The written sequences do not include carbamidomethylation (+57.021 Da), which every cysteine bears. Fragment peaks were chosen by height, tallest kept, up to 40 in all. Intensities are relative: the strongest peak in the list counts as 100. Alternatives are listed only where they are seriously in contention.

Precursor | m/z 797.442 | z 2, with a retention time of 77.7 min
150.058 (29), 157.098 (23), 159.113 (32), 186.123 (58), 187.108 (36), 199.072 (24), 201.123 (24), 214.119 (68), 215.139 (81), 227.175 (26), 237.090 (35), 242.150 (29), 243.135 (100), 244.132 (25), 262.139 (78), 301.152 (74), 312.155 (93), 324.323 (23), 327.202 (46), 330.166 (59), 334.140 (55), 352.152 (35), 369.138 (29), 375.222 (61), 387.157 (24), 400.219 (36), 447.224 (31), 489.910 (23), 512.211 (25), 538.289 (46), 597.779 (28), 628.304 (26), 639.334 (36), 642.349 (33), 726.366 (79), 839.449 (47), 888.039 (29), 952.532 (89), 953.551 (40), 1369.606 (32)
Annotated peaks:
* 159.113 = int SV-CO
* 186.123 = int VN-CO
* 187.108 = int SV
* 201.123 = int IS
* 214.119 = int VN
* 215.139 = a2
* 227.175 = int II
* 243.135 = b2
* 244.132 = y2-H2O
* 262.139 = y2
* 301.152 = int SVN
* 312.155 = b3-H2O
* 327.202 = int NVI
* 330.166 = b3
* 334.140 = int STY-H2O
* 352.152 = int STY
* 375.222 = y3
* 400.219 = int SVNV
* 538.289 = y4
* 639.334 = y5
* 642.349 = b6
* 726.366 = y6
* 839.449 = y7
* 952.532 = y8
Best hit: IESVNVIISTYLDK
Probability correct: 99%
Modified residues: none | Elemental formula: C72H120N16O24 | Calculated mass: 1592.8661 Da | Backbone bonds with an ion: 9 of 13 | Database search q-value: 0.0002 | Source protein: Elongation factor 2 (MMYC01_204380, A0A175W8E2) | Position in protein: 184-197 | Species: Madurella mycetomatis | Precursor neutral mass: 1592.869 Da | Peptide ends: one end was not made by the enzyme

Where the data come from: Species of origin: Madurella mycetomatis. Recorded for this sample: strain: MM55; material: mycelia; treatment: iron limitation; time: 7 days; medium: iron-deplete yeast nitrogen base with glucose and glutamine, pH 6.5; extract: SDS lysate, FASP tryptic digest. Proteolytic enzyme: trypsin. Instrument used: Q Exactive. Fragmentation used: HCD.